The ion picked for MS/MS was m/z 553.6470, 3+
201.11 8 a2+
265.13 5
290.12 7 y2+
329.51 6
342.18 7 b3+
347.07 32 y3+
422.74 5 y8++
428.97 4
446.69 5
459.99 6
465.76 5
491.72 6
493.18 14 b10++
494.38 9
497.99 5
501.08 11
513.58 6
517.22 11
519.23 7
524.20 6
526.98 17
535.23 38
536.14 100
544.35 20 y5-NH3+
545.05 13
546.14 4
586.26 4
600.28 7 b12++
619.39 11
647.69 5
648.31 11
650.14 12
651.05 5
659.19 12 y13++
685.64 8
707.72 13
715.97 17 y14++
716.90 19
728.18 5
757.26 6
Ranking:
#1 DLISSIVSGLLTIGDR (confidence 99%)
Molecular formula: C72H127N19O25; Monoisotopic mass: 1657.9251 Da; Precursor error: -3.5 ppm; Share of listed intensity explained: 26%; Backbone bonds with an ion: 7 of 15; Protein match: ATP-citrate synthase (PIBRA_LOCUS10658, A0A9P0XDP6); Location: 908-923

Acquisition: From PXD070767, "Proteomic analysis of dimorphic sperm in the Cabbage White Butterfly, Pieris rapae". Organism of origin: Pieris rapae rapae. Conditions of this sample: health: wild-caught adult male. The enzyme used for digestion was trypsin. Spectra were acquired by CID fragmentation; the instrument was Orbitrap Fusion Lumos. MS2 resolution: low (0.5 m/z tolerance).